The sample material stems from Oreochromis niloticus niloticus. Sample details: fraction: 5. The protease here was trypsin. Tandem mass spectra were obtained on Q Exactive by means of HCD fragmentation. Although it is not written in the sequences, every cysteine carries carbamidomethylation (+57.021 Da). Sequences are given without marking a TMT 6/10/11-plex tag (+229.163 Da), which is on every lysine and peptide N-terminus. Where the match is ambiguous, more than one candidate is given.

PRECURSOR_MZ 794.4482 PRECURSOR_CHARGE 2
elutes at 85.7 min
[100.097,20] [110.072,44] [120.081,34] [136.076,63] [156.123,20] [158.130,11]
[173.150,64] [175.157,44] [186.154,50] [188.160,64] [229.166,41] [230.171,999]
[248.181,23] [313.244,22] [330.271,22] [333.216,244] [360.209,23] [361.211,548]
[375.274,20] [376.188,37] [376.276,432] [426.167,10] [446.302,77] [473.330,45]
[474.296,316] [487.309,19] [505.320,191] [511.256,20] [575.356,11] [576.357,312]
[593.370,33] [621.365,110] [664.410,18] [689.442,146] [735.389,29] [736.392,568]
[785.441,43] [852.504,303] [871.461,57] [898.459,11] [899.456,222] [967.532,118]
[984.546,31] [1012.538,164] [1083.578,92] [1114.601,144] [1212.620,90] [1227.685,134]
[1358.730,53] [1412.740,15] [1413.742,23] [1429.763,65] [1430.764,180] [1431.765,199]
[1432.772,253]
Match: MLFDYLAEK (confidence 0.99)
PTMs: only the fixed ones; Theoretical neutral mass: 1586.8784 Da; Mass error: +2.2 ppm; Intensity explained: 80%; Cleavages seen: 8 of 8; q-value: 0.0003; Protein's organism: Oreochromis niloticus; Order not fixed by the main ion series: none
Peak identities:
[100.097,20] [?] [110.072,44] [?] [120.081,34] [imm F] [136.076,63] [imm Y] [156.123,20] [?] [158.130,11] [?]
[173.150,64] [?] [175.157,44] [?] [186.154,50] [?] [188.160,64] [?] [229.166,41] [?] [230.171,999] [intact tag]
[248.181,23] [?] [313.244,22] [?] [330.271,22] [?] [333.216,244] [a1] [360.209,23] [?] [361.211,548] [b1]
[375.274,20] [?] [376.188,37] [int. LFD] [376.276,432] [y1] [426.167,10] [int. FDY] [446.302,77] [a2] [473.330,45] [?]
[474.296,316] [b2] [487.309,19] [y2-H2O] [505.320,191] [y2] [511.256,20] [?] [575.356,11] [?] [576.357,312] [y3]
[593.370,33] [a3] [621.365,110] [b3] [664.410,18] [?] [689.442,146] [y4] [735.389,29] [?] [736.392,568] [b4]
[785.441,43] [precursor-H2O^2+] [852.504,303] [y5] [871.461,57] [a5] [898.459,11] [?] [899.456,222] [b5] [967.532,118] [y6]
[984.546,31] [a6] [1012.538,164] [b6] [1083.578,92] [b7] [1114.601,144] [y7] [1212.620,90] [b8] [1227.685,134] [y8]
[1358.730,53] [?] [1412.740,15] [?] [1413.742,23] [?] [1429.763,65] [?] [1430.764,180] [?] [1431.765,199] [?]
[1432.772,253] [?]